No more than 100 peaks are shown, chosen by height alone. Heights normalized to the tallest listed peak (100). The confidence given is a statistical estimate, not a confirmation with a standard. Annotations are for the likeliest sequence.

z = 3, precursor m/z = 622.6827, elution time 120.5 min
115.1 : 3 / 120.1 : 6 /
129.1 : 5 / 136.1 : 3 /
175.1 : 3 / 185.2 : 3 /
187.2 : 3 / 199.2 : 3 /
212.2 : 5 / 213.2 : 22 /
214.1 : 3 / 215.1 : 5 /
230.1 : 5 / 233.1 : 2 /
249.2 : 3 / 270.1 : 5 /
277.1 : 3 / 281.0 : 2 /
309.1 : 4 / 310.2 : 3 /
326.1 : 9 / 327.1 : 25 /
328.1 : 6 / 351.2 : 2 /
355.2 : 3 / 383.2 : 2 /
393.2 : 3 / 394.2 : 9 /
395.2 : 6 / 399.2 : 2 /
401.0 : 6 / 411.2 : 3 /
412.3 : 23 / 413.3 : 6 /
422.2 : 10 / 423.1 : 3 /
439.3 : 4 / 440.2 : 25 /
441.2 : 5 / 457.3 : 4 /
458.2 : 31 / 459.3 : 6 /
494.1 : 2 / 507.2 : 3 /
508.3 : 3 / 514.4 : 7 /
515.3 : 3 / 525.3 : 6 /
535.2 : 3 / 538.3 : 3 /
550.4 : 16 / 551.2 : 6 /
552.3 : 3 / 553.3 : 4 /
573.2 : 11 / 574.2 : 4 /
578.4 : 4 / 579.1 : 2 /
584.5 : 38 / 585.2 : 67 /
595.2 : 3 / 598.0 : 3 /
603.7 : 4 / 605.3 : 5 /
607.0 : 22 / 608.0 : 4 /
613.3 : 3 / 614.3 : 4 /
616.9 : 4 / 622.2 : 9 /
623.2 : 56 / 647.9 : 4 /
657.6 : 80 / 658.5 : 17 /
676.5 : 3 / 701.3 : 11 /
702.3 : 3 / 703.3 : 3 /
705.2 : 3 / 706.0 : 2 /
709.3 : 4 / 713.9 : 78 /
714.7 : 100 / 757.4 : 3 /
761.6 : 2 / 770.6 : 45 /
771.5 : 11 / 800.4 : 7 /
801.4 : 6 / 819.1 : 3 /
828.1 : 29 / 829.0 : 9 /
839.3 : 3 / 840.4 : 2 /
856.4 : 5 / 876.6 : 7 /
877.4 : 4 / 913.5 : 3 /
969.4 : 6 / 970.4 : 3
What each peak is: y1 (175.1); y4 (458.2); y5 (573.2); y6 (701.3); y7 (800.4); y8 (913.5); y10++ (550.4); y11++ (607.0); y12++ (657.6); y13++ (713.9); y14++ (770.6); y15++ (828.1); b2 (115.1); b4 (327.1); b5 (440.2); b6 (553.3); b4-H2O (309.1); b5-H2O (422.2); b6-H2O (535.2); a5 (412.3); y4 M+1 (459.3); y5 M+1 (574.2); y6 M+1 (702.3)
Suggested sequence: GGPN[Deamidated]IITLADIVKDPVSR
Est. probability: 98%
Modifications: deamidation on N4 | Chemical formula: C82H140N22O27 | Calculated monoisotopic mass: 1865.0258 Da | Mass error: +0.2 ppm | Intensity explained: 43% | Species: Mus musculus

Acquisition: The sample material stems from Mus musculus. Sample conditions: material: cells; treatment: bait: wild-type EGFP-ANKRD11. Protein digestion was performed with trypsin. Fragmentation mode: HCD. Fragments were measured at unit resolution, so match them within 0.5 m/z.